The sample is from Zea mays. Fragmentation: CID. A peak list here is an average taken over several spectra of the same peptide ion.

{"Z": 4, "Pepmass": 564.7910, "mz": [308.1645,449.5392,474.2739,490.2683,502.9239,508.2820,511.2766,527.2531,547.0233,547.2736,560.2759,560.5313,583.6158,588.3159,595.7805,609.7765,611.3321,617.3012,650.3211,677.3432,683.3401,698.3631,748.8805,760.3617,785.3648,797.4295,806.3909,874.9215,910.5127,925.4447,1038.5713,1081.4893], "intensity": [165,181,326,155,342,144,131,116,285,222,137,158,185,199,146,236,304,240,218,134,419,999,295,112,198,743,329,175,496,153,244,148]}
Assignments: 308.1645 [b3]; 449.5392 [b12^3]; 474.2739 [y3]; 490.2683 [b5-H2O]; 508.2820 [b5]; 511.2766 [y8-NH3^2]; 547.0233 [y18^4]; 547.2736 [y18^4 M+1]; 560.2759 [parent-H2O^4]; 560.5313 [parent-NH3^4]; 583.6158 [y14^3]; 588.3159 [y9^2]; 609.7765 [b11^2]; 611.3321 [y4]; 617.3012 [y15^3]; 650.3211 [y16^3]; 683.3401 [y17^3]; 698.3631 [y5]; 748.8805 [y12^2]; 760.3617 [b7]; 797.4295 [y6]; 806.3909 [y13^2]; 874.9215 [y14^2]; 910.5127 [y7]; 925.4447 [y15^2]; 1038.5713 [y8]; 1081.4893 [b10]
Top hit: AHVVTHDTGYHQLVSHWLR [99%]
Modifications: none
Monoisotopic mass: 2255.1348 Da